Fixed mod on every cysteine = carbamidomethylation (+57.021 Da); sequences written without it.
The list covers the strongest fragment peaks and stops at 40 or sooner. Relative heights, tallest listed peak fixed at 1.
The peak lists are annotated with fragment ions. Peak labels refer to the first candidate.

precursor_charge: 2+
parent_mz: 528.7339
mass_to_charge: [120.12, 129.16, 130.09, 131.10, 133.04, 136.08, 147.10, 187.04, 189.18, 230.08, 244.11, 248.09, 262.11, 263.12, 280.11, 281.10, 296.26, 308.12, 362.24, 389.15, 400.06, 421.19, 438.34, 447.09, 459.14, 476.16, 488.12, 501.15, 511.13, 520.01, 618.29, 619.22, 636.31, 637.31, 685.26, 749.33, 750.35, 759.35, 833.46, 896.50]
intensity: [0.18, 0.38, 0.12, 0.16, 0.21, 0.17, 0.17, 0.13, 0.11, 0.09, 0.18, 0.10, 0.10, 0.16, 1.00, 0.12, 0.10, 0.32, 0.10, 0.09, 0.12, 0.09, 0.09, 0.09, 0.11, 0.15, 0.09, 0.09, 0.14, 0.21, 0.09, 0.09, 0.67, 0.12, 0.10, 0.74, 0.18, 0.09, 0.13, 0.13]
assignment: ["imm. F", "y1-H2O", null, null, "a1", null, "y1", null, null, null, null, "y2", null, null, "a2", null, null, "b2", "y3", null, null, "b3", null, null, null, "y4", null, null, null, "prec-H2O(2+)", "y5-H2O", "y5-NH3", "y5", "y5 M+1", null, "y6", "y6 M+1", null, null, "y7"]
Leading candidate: CFICNNTK
Match probability: 0.99
Modified residues: only the fixed ones
Precursor error: +0.4 ppm
Explained intensity: 66%
Bonds covered: 7 of 7

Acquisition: Sample species: Plasmodium berghei anka. The sample: strain: ANKA. Low-resolution MS/MS; allow 0.5 m/z on fragment masses.